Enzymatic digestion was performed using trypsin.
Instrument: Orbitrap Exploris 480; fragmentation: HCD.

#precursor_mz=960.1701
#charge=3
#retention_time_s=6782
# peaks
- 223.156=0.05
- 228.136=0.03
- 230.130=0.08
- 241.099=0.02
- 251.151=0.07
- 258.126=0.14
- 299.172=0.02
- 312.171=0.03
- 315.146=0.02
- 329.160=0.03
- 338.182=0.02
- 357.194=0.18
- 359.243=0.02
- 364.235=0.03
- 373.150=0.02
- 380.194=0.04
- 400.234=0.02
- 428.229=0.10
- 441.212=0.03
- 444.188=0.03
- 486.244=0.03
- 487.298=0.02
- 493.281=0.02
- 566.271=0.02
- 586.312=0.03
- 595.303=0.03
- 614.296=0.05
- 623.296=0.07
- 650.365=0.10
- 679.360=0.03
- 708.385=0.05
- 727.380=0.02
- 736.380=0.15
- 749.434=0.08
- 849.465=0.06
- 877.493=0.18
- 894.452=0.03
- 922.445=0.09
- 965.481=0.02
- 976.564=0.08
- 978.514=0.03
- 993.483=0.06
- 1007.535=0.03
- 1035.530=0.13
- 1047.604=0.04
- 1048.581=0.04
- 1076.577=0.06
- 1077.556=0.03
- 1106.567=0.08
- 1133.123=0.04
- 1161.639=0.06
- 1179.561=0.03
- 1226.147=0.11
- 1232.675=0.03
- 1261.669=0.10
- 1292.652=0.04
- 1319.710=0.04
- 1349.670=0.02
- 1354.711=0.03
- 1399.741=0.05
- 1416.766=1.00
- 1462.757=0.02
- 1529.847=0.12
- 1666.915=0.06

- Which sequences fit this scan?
  VAWAGELGWELHIPSANAVQVYQALR
Confidence: 0.99

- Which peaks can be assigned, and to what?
  1416.766 [y13] | 877.493 [y7] | 357.194 [b3] | 258.126 [internal-AW] | 1529.847 [y14] | 1226.147 [y22²⁺] | 428.229 [b4] | 1261.669 [y23²⁺] | 650.365 [y5] | 976.564 [y8] | 230.130 [internal-AW-CO] | 1106.567 [b21-NH3²⁺] | 749.434 [y6] | 251.151 [internal-LH] | 1666.915 [y15] | 1161.639 [y10] | 1076.577 [y19²⁺] | 1399.741 [y13-NH3] | 614.296 [b6] | 223.156 [internal-LH-CO] | 1047.604 [y9] | 380.194 [internal-ELH] | 1319.710 [y12] | 1133.123 [y20²⁺] | 364.235 [internal-LHI] | 228.136 [internal-VQ] | 1232.675 [y11] | 444.188 [internal-WAGE] | 329.160 [internal-AWA] | 441.212 [internal-PSANA] | 1354.711 [y24²⁺] | 315.146 [internal-WAG] | 1349.670 [b12] | 299.172 [internal-AVQ] | 487.298 [y4] | 493.281 [internal-ELHI] | 359.243 [y3] | 373.150 [internal-GWE] | 566.271 [internal-WELH] | 1462.757 [b13] | 400.234 [a4] | 727.380 [b7]

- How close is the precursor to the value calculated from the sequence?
  That is an error of -1.4 ppm, since the calculated m/z is 960.1715.

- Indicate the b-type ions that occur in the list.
  b3, b4, b6, b7, b12 and b13.

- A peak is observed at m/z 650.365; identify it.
  The identity of the m/z 650.365 peak is y5: the last 5 residues (YQALR), charge 1+.